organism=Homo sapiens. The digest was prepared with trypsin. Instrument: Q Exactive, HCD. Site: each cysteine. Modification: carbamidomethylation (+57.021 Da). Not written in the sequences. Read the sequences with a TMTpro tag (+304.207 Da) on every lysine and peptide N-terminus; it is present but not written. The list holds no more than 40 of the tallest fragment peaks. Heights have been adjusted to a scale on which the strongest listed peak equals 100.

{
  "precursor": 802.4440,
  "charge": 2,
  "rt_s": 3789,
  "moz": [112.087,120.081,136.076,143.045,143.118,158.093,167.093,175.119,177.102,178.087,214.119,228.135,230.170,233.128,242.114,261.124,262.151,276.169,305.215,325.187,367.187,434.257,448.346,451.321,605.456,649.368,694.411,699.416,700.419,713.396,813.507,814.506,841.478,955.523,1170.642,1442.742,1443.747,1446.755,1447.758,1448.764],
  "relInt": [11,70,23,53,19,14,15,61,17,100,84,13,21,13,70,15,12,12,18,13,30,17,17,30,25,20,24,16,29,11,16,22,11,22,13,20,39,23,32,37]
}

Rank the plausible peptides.
EFLFNPYLTR
Estimated confidence: 99%
Competing matches: none

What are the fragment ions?
m/z 175.119: y(1)
m/z 276.169: y(2)
m/z 649.368: y(5)
m/z 325.187: y(5)++
m/z 1170.642: y(9)
m/z 434.257: b(1)
m/z 694.411: b(3)
m/z 841.478: b(4)
m/z 955.523: b(5)
m/z 158.093: y(1)-NH3
m/z 112.087: imm R-NH3
m/z 120.081: imm F
m/z 136.076: imm Y
m/z 305.215: intact tag

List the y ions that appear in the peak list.
y1, y2, y5 and y9.